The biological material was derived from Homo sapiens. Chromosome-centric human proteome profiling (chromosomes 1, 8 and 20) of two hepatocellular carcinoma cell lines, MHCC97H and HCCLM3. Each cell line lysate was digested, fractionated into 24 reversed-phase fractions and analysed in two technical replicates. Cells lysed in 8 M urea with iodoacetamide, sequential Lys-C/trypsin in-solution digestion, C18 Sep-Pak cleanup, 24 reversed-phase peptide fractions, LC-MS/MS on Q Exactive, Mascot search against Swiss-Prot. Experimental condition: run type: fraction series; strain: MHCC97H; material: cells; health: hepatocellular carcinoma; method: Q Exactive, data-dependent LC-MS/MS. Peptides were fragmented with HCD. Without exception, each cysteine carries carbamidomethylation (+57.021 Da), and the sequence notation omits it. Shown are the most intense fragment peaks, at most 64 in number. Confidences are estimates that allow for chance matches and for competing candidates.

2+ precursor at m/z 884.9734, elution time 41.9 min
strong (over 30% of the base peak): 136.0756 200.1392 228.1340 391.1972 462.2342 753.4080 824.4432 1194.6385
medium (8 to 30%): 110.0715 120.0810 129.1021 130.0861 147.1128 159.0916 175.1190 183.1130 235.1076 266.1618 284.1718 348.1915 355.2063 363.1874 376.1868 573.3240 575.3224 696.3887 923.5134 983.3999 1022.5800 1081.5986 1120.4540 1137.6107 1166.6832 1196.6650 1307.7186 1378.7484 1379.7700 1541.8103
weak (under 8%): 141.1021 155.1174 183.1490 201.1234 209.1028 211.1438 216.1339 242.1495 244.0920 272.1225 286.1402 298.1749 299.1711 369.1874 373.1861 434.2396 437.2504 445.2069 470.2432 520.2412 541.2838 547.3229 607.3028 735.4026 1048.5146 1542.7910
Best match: NIYAIGDVVAGPMLAHK (prob. 0.99)
Modifications: none | Chemical formula: C80H129N21O22S | Theoretical neutral mass: 1767.9342 Da | Matched intensity: 77% | Neutral mass: 1767.932 Da
Fragment ions: y1 (147.1128); y2 (284.1718); y3 (355.2063); y6 (696.3887); y7 (753.4080); y8 (824.4432); y9 (923.5134); y10 (1022.5800); y11 (1137.6107); y12 (1194.6385); y13 (1307.7186); y14 (1378.7484); y15 (1541.8103); b2 (228.1340); b3 (391.1972); b4 (462.2342); b5 (575.3224); y1-18 (129.1021); y1-17 (130.0861); y2-18 (266.1618); b3-18 (373.1861); b4-17 (445.2069); a2 (200.1392); a4 (434.2396); a5 (547.3229); internal AH (209.1028); internal YA (235.1076); internal AIG (242.1495); internal GDV (272.1225); internal IGD (286.1402); internal IYA (348.1915); imm H (110.0715); imm Y (136.0756)